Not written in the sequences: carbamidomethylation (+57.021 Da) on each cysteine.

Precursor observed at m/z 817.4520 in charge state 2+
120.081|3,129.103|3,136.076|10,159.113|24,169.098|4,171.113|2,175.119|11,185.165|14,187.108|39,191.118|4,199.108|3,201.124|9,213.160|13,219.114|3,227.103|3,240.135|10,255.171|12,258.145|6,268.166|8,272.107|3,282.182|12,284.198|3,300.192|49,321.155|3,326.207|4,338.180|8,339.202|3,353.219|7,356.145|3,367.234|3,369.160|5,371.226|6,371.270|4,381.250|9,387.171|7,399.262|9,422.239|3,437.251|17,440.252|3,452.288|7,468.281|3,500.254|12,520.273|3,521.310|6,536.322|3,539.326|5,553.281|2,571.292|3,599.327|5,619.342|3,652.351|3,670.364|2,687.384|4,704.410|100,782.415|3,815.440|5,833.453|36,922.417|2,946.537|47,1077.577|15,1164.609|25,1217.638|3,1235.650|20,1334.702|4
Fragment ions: imm Y (136.076), a2 (159.113), b2-H2O (169.098), VA internal (171.113), y1 (175.119), VL-CO internal (185.165), b2 (187.108), EP-CO internal (199.108), VL internal (213.160), EP internal (227.103), VAS-H2O internal (240.135), VAS internal (258.145), PAV internal (268.166), b3-H2O (282.182), LVA internal (284.198), b3 (300.192), y2-NH3 (321.155), y2 (338.180), PAVV internal (367.234), b4-H2O (381.250), b4 (399.262), y3 (437.251), b5-H2O (452.288), y4 (536.322), b7-H2O (670.364), y6-NH3 (687.384), y6 (704.410), y7-H2O (815.440), y7 (833.453), y8 (946.537), y9 (1077.577), y10 (1164.609), y11-H2O (1217.638), y11 (1235.650)
Possible identities:
- SVLVASMLEPAVVYR (firm)
PTMs: none; Elemental formula: C74H124N18O21S; Theoretical neutral mass: 1632.8909 Da; Error: -0.9 ppm; Cleavages seen: 12 of 14; Protein match: KICSTOR complex protein kaptin (KPTN, Q9Y664); Protein positions: 274-288; Species: Homo sapiens; Neutral mass: 1632.889 Da

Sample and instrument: The sample was prepared from Homo sapiens. Peptide fragmentation: HCD.